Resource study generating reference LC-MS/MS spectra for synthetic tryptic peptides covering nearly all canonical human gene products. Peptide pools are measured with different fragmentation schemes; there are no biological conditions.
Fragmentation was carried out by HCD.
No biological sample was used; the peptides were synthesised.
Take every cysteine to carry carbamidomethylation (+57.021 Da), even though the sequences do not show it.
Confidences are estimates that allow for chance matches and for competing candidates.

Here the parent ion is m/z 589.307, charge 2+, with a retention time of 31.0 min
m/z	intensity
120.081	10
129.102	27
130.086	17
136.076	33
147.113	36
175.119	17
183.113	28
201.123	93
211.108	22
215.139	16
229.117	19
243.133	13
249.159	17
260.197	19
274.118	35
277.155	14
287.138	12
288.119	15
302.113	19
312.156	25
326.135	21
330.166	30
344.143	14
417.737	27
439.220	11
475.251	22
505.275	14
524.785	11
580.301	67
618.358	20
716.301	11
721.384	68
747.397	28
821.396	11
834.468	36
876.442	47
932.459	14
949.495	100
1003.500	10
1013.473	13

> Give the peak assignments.
147.11 y_1 +K
721.38 y_6
834.47 y_7 +L
417.74 y_7++
949.50 y_8 +D
475.25 y_8++
524.79 y_9++ +V
229.12 b_2 +EV
344.14 b_3 +D
129.10 y_1-H2O
130.09 y_1-NH3
211.11 b_2-H2O
326.14 b_3-H2O
439.22 b_4-H2O
201.12 a_2
580.30 parent-H2O++

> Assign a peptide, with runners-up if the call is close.
EVDLMMRGVK
Confidence in the match: 0.99

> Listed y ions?
y1, y6, y7, y8 and y9.

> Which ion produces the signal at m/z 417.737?
The signal at m/z 417.737 is annotated y_7++: the last 7 residues (LMMRGVK), charge 2+.

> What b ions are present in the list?
b2 and b3.